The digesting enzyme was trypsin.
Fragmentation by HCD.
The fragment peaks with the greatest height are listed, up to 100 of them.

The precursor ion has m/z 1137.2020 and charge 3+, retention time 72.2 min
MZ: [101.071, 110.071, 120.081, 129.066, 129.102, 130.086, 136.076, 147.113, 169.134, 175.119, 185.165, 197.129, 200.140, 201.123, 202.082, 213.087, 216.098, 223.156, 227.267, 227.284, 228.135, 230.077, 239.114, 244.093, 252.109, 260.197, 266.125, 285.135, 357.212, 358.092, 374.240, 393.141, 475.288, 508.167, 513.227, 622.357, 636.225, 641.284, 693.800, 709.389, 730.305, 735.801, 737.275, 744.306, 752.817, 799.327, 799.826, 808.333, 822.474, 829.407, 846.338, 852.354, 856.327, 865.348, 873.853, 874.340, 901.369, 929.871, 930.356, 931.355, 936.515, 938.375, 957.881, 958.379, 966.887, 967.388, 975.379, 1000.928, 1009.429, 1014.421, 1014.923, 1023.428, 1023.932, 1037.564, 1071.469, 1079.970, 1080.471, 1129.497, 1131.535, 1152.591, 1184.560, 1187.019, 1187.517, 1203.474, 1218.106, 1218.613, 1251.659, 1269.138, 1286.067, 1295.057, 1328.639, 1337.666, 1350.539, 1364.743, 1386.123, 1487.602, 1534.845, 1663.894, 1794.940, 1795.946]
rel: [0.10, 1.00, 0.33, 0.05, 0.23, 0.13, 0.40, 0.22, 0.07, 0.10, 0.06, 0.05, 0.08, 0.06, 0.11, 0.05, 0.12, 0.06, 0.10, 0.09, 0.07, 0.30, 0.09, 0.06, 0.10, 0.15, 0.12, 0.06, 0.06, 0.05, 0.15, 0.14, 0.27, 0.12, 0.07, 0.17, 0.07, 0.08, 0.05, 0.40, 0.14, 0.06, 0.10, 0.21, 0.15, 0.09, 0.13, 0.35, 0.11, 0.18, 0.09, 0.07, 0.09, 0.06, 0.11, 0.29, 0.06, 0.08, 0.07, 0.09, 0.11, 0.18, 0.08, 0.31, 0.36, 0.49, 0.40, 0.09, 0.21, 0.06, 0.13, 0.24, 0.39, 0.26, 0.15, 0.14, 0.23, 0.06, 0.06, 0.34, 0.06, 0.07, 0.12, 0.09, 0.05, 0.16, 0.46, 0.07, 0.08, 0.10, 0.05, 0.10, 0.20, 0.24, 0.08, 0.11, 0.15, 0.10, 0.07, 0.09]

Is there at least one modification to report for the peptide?
None.

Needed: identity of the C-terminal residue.
Lysine (K)

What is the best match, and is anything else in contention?
NDYDQTHTPMFHQMEGLIVDTNISFTNLK
Reliability: 0.99

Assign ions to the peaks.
[(101.071, "imm. Q"), (110.071, "imm. H"), (120.081, "imm. F"), (129.102, "y1-H2O"), (130.086, "y1-NH3"), (136.076, "imm. Y"), (147.113, "y1"), (200.140, "NI-CO internal"), (201.123, "IS internal"), (202.082, "a2"), (216.098, "TN internal"), (228.135, "NI internal"), (230.077, "b2"), (239.114, "TH internal"), (244.093, "DQ internal"), (260.197, "y2"), (266.125, "HQ internal"), (285.135, "FH internal"), (357.212, "y3-NH3"), (374.240, "y3"), (393.141, "b3"), (475.288, "y4"), (508.167, "b4"), (513.227, "PMFH internal"), (622.357, "y5"), (636.225, "b5"), (641.284, "PMFHQ internal"), (709.389, "y6"), (737.275, "b6"), (744.306, "b12²⁺"), (799.327, "b13-H2O²⁺"), (799.826, "b13-NH3²⁺"), (808.333, "b13²⁺"), (822.474, "y7"), (846.338, "a7"), (856.327, "b7-H2O"), (865.348, "b14-NH3²⁺"), (873.853, "b14²⁺"), (874.340, "b7"), (929.871, "b15-NH3²⁺"), (936.515, "y8"), (938.375, "b15²⁺"), (957.881, "b16-H2O²⁺"), (958.379, "b16-NH3²⁺"), (966.887, "b16²⁺"), (967.388, "b16²⁺+i"), (975.379, "b8"), (1014.421, "b17-H2O²⁺"), (1014.923, "b17-NH3²⁺"), (1023.428, "b17²⁺"), (1023.932, "b17²⁺+i"), (1037.564, "y9"), (1079.970, "b18²⁺"), (1080.471, "b18²⁺+i"), (1129.497, "b19²⁺"), (1152.591, "y10"), (1187.019, "b20²⁺"), (1187.517, "b20²⁺+i"), (1203.474, "b10"), (1218.106, "y21²⁺"), (1251.659, "y11"), (1328.639, "y23-NH3²⁺"), (1350.539, "b11"), (1364.743, "y12"), (1487.602, "b12"), (1534.845, "y14"), (1663.894, "y15"), (1794.940, "y16"), (1795.946, "y16+i")]

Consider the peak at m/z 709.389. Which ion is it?
m/z 709.389 = y6; the last 6 residues (SFTNLK), charge 1+.

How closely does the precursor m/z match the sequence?
Referenced to the computed m/z of 1137.1991, the error is +2.5 ppm.